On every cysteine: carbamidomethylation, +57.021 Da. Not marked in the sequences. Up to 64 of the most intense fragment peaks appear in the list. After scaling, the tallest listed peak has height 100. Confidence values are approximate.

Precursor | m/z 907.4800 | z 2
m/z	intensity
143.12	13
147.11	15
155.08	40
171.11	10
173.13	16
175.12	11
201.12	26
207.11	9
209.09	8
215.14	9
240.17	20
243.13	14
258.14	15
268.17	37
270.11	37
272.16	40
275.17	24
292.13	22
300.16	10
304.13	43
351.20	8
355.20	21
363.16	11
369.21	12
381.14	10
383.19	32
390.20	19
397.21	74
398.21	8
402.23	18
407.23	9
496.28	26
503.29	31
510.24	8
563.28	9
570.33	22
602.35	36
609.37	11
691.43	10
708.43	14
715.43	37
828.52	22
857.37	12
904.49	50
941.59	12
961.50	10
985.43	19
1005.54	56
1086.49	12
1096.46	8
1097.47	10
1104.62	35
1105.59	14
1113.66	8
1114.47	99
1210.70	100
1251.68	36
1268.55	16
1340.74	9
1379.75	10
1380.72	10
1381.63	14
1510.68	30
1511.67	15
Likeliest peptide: SLAYQFVTPLTSMTVR (0.99)
Modifications: none | Formula: C82H132N20O24S | Monoisotopic mass: 1812.9444 Da | Precursor error: +0.6 ppm | Intensity explained: 19% | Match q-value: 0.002 | From protein: Inter-alpha-trypsin inhibitor heavy chain H1 (ITIH1, Q0VCM5) | Position in protein: 592-607 | Protein's organism: Bos taurus | Observed mass: 1812.945 Da | Cleavage: one end was not made by the enzyme
Annotation:
143.12	13	?
147.11	15	?
155.08	40	?
171.11	10	?
173.13	16	a2+
175.12	11	y1+
201.12	26	b2+
207.11	9	?
209.09	8	?
215.14	9	?
240.17	20	?
243.13	14	?
258.14	15	?
268.17	37	?
270.11	37	?
272.16	40	b3+
275.17	24	?
292.13	22	?
300.16	10	?
304.13	43	?
351.20	8	?
355.20	21	?
363.16	11	?
369.21	12	?
381.14	10	?
383.19	32	?
390.20	19	?
397.21	74	?
398.21	8	?
402.23	18	?
407.23	9	?
496.28	26	?
503.29	31	?
510.24	8	?
563.28	9	b5+
570.33	22	?
602.35	36	?
609.37	11	?
691.43	10	?
708.43	14	?
715.43	37	?
828.52	22	?
857.37	12	?
904.49	50	y8+
941.59	12	?
961.50	10	?
985.43	19	?
1005.54	56	y9+
1086.49	12	?
1096.46	8	?
1097.47	10	?
1104.62	35	y10+
1105.59	14	?
1113.66	8	?
1114.47	99	?
1210.70	100	?
1251.68	36	y11+
1268.55	16	?
1340.74	9	?
1379.75	10	?
1380.72	10	?
1381.63	14	?
1510.68	30	?
1511.67	15	?

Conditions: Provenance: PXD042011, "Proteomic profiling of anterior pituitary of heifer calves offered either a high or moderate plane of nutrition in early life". The biological source of the sample is Bos taurus. Sample conditions: material: anterior pituitary; time: 21 weeks of age. Proteins were digested with trypsin. For these measurements the instrument was Q Exactive HF and fragmentation was done by HCD.